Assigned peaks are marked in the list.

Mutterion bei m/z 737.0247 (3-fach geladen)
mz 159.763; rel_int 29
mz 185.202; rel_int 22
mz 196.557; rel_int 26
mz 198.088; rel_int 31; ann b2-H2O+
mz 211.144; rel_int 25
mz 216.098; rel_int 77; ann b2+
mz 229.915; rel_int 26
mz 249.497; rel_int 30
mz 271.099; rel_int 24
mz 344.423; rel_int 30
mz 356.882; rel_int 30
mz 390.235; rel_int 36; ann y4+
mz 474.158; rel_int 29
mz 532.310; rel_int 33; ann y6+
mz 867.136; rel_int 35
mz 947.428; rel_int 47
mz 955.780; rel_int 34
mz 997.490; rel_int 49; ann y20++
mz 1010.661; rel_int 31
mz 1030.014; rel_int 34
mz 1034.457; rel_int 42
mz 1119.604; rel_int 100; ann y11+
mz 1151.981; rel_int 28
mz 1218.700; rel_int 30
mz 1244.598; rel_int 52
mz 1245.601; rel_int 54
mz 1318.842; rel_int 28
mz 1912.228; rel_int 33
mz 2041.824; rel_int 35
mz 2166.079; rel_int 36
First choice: NTAEESESGGKPLTFEAAATAK (confidence 60%); else something unlisted (confidence 40%)
Precursor neutral mass: 2208.052 Da

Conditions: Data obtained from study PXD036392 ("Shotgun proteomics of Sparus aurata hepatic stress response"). The sample was taken from Sparus aurata. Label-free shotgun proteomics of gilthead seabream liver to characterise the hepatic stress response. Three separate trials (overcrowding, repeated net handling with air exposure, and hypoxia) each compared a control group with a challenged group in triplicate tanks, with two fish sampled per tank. Conditions of this sample: material: liver; trial: overcrowding; time: 54 days. enzyme=trypsin. The instrument was Q Exactive.